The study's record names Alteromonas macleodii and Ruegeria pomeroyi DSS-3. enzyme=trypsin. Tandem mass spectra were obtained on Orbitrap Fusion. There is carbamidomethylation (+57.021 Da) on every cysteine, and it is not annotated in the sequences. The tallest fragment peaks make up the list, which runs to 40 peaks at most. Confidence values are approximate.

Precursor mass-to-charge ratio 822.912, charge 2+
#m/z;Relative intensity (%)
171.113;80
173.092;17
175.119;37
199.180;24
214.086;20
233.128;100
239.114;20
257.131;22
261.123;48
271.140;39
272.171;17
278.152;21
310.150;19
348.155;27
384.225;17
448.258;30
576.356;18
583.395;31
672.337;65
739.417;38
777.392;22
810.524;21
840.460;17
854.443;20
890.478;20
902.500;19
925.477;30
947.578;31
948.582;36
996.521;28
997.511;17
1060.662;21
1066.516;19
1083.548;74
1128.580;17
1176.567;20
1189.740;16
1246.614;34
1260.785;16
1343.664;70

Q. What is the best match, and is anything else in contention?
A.
#1 VAMPYSAADYKGLMK: very high

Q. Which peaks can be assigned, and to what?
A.
171.113 → b(2)+
261.123 → y(2)-NH3+
278.152 → y(2)+
348.155 → internal-PYS
448.258 → y(4)+
576.356 → y(5)+
672.337 → y(12)++
739.417 → y(6)+
854.443 → y(7)+
925.477 → y(8)+
996.521 → y(9)+
1066.516 → y(10)-NH3+
1083.548 → y(10)+
1246.614 → y(11)+
1343.664 → y(12)+
Probably co-isolated: AAQLAQLHQVPVLVR (2+), giving y(1)+ 175.119, b(3)+ 271.140, b(4)+ 384.225, y(5)+ 583.395, y(7)+ 810.524, y(8)+ 947.578, y(9)+ 1060.662